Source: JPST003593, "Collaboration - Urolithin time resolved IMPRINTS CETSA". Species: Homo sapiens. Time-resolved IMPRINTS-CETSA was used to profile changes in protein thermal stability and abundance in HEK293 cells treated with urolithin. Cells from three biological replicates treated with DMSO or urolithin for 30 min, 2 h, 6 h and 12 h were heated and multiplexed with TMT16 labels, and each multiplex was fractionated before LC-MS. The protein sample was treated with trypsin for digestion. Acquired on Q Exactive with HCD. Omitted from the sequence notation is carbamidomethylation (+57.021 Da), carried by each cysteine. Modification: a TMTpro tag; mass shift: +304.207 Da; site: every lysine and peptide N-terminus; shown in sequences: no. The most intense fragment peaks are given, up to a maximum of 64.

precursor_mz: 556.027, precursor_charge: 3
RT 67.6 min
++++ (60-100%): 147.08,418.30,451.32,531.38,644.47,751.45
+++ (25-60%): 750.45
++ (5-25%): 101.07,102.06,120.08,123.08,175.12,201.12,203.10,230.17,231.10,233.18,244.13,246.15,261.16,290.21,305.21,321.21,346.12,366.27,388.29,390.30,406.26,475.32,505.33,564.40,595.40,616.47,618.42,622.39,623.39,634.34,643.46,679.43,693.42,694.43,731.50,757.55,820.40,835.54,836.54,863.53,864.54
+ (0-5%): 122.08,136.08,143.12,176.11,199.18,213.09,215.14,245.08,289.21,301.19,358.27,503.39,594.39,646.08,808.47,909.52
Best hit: ILLITEDLK (confident, 99%)
Intensity explained: 50%
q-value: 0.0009
Species: Homo sapiens
Precursor neutral mass: 1665.059 Da
Order not shown by the fragments: none
Annotation:
b3: 644.47
b2: 531.38
y1: 451.32
b1: 418.30
cleaved tag: 305.21
a1: 390.30
y2: 564.40
y3: 679.43
b4: 757.55
TE-CO internal: 203.10
TE internal: 231.10
TED internal: 346.12
Imm-E: 102.06
a3: 616.47
y4: 808.47
ED internal: 245.08
y5: 909.52
IT internal: 215.14
a2: 503.39
TE-H2O internal: 213.09